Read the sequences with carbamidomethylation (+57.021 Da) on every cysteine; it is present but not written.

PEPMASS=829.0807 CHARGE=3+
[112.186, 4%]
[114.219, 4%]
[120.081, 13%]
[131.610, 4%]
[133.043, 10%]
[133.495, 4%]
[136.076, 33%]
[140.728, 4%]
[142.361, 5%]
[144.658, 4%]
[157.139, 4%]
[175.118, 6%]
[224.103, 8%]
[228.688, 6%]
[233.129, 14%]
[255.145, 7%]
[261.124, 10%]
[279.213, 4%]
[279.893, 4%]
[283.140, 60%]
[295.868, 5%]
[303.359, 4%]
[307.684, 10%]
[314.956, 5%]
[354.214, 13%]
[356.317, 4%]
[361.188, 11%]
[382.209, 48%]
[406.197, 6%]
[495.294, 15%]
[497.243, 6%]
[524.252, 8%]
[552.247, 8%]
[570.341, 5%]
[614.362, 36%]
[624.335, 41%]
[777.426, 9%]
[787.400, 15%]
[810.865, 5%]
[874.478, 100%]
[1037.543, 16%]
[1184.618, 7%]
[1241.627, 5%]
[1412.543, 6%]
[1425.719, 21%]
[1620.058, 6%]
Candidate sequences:
1. [+26.0157]-AGQVLEYLCPSGFYPYPTQIR (0.90)
Bond coverage: 13 of 20; Observed mass: 2484.220 Da; Stretches of unproven order: A1-Q3, L8-C9, P10-S11, P17-I20
Assigned peaks:
120.081,imm. F
133.043,imm. C(cam)
136.076,imm. Y
175.118,y1
233.129,internal YP-CO
255.145,a3
261.124,internal YP
283.140,b3
307.684,y5++
354.214,a4
382.209,b4
406.197,internal LEY
495.294,b5
552.247,internal PSGFY
614.362,y5
624.335,b6
777.426,y6
787.400,b7
874.478,y7
1037.543,y8
1184.618,y9
1241.627,y10
1425.719,y12

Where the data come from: The digest was prepared with trypsin. Mass spectrometer used: Q Exactive.